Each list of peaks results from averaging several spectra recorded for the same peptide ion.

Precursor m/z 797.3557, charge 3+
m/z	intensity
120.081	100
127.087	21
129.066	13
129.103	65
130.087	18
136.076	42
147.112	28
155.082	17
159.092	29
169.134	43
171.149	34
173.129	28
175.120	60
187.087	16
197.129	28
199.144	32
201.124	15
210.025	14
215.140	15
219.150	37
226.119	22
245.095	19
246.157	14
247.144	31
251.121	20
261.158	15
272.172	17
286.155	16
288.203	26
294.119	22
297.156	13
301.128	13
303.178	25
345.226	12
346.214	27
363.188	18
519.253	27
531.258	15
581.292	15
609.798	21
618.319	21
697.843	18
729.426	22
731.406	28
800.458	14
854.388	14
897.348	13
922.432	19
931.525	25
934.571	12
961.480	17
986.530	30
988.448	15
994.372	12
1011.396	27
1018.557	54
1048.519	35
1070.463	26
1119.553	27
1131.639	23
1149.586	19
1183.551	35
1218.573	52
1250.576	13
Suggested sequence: MGTM[+15.9949]DPTFNPVITDDSAAFSEK
Reliability: tentative, 60%
Could also be: M[+15.9949]GTMDPTFNPVITDDSAAFSEK, doubtful, 25%
Assigned peaks (best match): 120.081 -> imm F; 129.103 -> y1-H2O; 130.087 -> y1-NH3; 147.112 -> y1; 363.188 -> y3; 581.292 -> y5; 854.388 -> y8; 897.348 -> b8; 994.372 -> b9-NH3; 1011.396 -> b9; 1070.463 -> y10; 1183.551 -> y11

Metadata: The sample was obtained from Escherichia coli. The peptide ions were fragmented by HCD.